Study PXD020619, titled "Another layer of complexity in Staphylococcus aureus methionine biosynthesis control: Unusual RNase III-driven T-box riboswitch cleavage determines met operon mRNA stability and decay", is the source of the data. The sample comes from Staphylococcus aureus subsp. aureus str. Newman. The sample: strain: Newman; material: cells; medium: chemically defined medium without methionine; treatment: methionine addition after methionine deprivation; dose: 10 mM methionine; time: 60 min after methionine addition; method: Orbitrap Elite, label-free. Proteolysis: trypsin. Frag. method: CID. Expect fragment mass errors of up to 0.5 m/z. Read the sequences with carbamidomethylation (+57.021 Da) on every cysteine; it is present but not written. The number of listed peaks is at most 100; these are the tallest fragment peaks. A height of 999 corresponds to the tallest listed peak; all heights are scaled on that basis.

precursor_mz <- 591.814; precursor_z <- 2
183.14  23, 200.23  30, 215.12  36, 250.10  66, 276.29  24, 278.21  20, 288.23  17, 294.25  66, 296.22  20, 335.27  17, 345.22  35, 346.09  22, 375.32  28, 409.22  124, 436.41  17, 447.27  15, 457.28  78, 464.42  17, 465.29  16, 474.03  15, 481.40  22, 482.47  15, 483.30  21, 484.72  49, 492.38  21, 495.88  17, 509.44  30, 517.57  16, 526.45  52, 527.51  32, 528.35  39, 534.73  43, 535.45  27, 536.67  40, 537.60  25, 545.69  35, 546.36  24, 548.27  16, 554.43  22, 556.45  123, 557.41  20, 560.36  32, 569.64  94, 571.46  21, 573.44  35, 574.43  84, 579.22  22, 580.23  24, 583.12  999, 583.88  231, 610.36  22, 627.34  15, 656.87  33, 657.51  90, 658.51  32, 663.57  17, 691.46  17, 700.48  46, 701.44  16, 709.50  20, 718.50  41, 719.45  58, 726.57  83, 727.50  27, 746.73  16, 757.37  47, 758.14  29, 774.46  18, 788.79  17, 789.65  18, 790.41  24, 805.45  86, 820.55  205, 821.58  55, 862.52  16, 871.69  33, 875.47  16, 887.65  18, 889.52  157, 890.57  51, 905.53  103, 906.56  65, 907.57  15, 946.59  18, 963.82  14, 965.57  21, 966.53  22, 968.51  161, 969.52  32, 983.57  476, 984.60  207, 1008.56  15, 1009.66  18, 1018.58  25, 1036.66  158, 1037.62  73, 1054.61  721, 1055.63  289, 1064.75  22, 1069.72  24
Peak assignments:
294.25	y2
457.28	y3
556.45	y4
657.51	y5
820.55	y6
983.57	y7
492.38	y7++
1054.61	y8
200.23	b2
526.45	b4
726.57	b6
889.52	b7
1036.66	b8
276.29	y2-H2O
965.57	y7-H2O
966.53	y7-NH3
183.14	b2-NH3
345.22	b3-H2O
610.36	b5-NH3
709.50	b6-NH3
1018.58	b8-H2O
583.12	parent-H2O++
557.41	y4 iso1
658.51	y5 iso1
727.50	b6 iso1
821.58	y6 iso1
890.57	b7 iso1
984.60	y7 iso1
1055.63	y8 iso1
Candidate sequences:
  KAYYTVYFK [99%]
Modifications: none | Elemental formula: C60H83N11O14 | Monoisotopic mass: 1181.6121 Da | Share of listed intensity explained: 62% | Cleavages seen: 8 of 8 | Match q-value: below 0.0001 | Protein's organism: Staphylococcus aureus